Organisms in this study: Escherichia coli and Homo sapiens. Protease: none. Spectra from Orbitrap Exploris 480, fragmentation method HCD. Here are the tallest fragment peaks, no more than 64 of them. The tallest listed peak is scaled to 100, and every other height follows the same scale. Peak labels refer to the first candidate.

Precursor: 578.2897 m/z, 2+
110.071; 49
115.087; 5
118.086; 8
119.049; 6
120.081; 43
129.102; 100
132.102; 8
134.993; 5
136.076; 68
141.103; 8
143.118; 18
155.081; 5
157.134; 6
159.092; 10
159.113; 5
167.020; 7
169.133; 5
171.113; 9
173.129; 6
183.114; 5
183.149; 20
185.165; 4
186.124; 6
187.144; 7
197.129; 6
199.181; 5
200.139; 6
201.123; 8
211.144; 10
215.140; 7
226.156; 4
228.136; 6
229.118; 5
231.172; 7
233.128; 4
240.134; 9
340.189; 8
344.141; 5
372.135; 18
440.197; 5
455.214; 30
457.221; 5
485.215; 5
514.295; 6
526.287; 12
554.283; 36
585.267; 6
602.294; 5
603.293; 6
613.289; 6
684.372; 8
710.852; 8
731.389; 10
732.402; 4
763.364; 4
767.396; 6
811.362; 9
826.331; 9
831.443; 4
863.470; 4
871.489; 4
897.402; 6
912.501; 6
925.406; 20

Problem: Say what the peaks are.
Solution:
118.086,y1
231.172,y2
602.294,y6
211.144,b2
340.189,b3
455.214,b4
554.283,b5
811.362,b8
925.406,b9
585.267,y6-NH3
183.149,a2
526.287,a5
372.135,int PCGN
485.215,int PCGNI

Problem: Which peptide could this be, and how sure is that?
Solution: PIEDVPCGNIV
Confidence in the match: firm

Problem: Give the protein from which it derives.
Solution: Elongation factor 2 (EEF2, P13639, Homo sapiens), residues 460 to 470.

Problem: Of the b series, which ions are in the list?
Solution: b2, b3, b4, b5, b8 and b9.